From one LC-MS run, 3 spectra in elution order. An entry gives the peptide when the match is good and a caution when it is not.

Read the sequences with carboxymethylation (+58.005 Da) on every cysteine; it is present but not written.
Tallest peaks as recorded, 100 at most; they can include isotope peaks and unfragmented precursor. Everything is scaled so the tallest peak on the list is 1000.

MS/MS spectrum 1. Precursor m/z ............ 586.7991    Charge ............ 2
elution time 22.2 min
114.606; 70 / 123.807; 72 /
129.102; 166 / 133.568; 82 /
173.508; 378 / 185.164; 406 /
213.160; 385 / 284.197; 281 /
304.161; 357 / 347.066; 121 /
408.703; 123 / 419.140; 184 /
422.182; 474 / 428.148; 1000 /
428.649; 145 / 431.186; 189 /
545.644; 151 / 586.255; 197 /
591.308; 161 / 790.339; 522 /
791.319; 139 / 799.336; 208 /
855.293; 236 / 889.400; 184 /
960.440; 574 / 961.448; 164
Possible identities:
1) VLAVNQEN[Deamidated]ER | 0.75
Peaks accounted for: a2 at 185.164 | b2 at 213.160 | b3 at 284.197 | y2 at 304.161 | y6 at 790.339 | y7 at 889.400 | y8 at 960.440 | y8 M+1 at 961.448

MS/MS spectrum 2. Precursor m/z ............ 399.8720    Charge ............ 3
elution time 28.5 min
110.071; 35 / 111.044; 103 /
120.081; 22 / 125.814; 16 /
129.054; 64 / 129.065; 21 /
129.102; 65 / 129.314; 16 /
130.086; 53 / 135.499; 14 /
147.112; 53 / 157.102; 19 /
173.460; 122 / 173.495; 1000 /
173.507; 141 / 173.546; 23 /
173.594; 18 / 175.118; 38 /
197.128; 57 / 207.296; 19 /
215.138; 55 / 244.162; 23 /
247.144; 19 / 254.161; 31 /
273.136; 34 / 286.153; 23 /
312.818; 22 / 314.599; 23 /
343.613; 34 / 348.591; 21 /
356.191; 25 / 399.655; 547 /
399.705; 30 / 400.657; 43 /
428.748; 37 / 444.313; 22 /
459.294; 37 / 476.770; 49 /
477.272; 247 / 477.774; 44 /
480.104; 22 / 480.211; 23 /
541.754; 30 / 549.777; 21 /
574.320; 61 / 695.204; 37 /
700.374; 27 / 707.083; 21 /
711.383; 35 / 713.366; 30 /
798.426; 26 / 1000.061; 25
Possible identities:
1) VNWSHN[Deamidated]GAAIK | 0.90
Elemental formula: C53H80N16O16 | Share of listed intensity explained: 11% | Stretches of unproven order: N2-W3, G7-I10
Peaks accounted for: Imm-H at 110.071 | y1-18 at 129.102 | y1-17 at 130.086 | y1 at 147.112 | y7(2+) at 356.191 | y5 at 459.294 | y10(2+) at 549.777 | y6 at 574.320 | y7 at 711.383 | y8 at 798.426

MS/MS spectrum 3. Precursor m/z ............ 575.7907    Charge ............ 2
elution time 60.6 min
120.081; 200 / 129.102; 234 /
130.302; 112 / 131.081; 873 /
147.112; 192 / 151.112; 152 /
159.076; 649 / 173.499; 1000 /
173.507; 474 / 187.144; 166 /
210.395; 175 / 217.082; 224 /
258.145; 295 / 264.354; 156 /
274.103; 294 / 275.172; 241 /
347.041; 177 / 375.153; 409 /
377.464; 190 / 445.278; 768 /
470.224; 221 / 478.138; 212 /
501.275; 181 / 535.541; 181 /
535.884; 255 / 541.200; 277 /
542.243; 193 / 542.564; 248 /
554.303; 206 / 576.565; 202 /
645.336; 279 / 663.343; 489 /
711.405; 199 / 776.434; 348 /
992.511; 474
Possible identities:
1) SADTLW[Dioxidation]GIQK | 0.90
Elemental formula: C50H79N13O18 | Share of listed intensity explained: 52% | Stretches of unproven order: S1-A2, G7-I8
Peaks accounted for: y1-18 at 129.102 | a2 at 131.081 | y1 at 147.112 | b2 at 159.076 | internal-DT at 217.082 | y2-17 at 258.145 | b3 at 274.103 | y2 at 275.172 | b4 at 375.153 | y4 at 445.278 | b5-18 at 470.224 | y5 at 663.343 | y6 at 776.434 | y8 at 992.511

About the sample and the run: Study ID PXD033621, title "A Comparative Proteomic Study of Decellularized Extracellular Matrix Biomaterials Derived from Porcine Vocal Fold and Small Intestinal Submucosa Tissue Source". Organism of origin: Sus scrofa. Conditions of this sample: material: vocal fold; treatment: native (not decellularized). Protease used: trypsin. Source instrument: Orbitrap Fusion.